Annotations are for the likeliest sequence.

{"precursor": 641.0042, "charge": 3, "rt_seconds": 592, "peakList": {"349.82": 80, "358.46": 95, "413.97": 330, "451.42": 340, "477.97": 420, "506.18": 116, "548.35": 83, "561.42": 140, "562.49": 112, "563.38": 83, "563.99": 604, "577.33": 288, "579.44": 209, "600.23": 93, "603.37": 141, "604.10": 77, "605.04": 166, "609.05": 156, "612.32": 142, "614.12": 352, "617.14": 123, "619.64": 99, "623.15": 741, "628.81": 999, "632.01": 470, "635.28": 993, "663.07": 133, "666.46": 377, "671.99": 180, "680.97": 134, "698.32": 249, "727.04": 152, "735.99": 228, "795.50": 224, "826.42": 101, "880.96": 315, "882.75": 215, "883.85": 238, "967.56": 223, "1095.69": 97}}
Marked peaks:
ion	m/z
y1	451.42
y2	579.44
y3	666.46
y4	795.50
y6	967.56
y7	1095.69
y7++	548.35
y8++	612.32
y9++	680.97
b2	561.42
b3	698.32
b3++	349.82
b4	826.42
b4++	413.97
b5++	477.97
b6++	506.18
b7++	563.99
y8-H2O++	603.37
y8-NH3++	604.10
b9-H2O++	663.07
b10-H2O++	727.04
b9++ or y9-H2O++	671.99
b10++ or y10-H2O++	735.99
prec-H2O+++	635.28
Best hit: (tmtpro)-QQHQQGDESQK(tmtpro)
Est. probability: 0.99
Mods: a TMTpro tag on the N-terminus and a TMTpro tag on K11
Formula: C67[13C]14H131N21[15N]4O28
Calculated monoisotopic mass: 1919.9946 Da
Share of listed intensity explained: 56%
Cleavages seen: 9 of 10
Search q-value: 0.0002
Organism: Homo sapiens
Measured neutral mass: 1919.991 Da
Residues whose order the peaks leave open: Q1-Q2

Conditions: Biological source: Homo sapiens. The sample: material: cultured cells; health: pancreatic ductal adenocarcinoma (KRAS mutant); extract: total peptides (global proteome); multiplexed conditions: SCH772984 1 uM vs vehicle (DMSO), 1 h and 24 h; fraction: 8. The proteins were cleaved with trypsin. Recorded with CID fragmentation (instrument: Orbitrap Fusion Lumos). Fragment tolerance: 0.5 m/z.